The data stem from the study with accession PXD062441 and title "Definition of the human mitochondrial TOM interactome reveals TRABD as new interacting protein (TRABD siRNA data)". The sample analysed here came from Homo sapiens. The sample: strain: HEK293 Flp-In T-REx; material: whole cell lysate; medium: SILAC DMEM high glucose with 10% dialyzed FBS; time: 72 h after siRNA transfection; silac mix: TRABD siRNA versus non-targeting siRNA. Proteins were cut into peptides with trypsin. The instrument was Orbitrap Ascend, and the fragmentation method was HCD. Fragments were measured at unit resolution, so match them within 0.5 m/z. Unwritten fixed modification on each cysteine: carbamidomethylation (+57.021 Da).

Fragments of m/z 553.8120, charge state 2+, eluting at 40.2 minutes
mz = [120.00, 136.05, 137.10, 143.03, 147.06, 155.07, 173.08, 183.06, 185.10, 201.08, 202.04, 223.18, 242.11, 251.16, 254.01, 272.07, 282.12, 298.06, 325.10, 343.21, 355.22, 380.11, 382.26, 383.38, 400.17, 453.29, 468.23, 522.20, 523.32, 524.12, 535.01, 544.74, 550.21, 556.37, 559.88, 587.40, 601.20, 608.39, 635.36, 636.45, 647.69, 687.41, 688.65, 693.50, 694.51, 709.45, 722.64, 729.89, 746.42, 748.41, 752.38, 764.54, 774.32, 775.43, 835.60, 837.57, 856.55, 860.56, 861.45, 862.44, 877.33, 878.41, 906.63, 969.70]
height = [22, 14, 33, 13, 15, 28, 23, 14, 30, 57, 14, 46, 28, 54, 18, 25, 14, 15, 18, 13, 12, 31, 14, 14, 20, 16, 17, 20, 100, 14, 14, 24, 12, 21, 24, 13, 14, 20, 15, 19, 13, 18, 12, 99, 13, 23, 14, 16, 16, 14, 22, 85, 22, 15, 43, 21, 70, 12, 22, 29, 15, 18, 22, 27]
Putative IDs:
1) EAAAAGLPGLAR(+10) | 0.99
Modifications: a heavy SILAC label on R12 | Calculated mass: 1105.6119 Da | Precursor mass error: -2.2 ppm | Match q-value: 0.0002 | Protein's organism: Homo sapiens | Measured neutral mass: 1105.609 Da
Ions assigned:
173.08  a(2)
183.06  b(2)-H2O
185.10  y(1)
201.08  b(2)
272.07  b(3)
325.10  b(4)-H2O
343.21  b(4)
523.32  y(5)
544.74  p-H2O 2+
556.37  a(7)
636.45  y(6)
693.50  y(7)
694.51  y(7) 13C
764.54  y(8)
835.60  y(9)
906.63  y(10)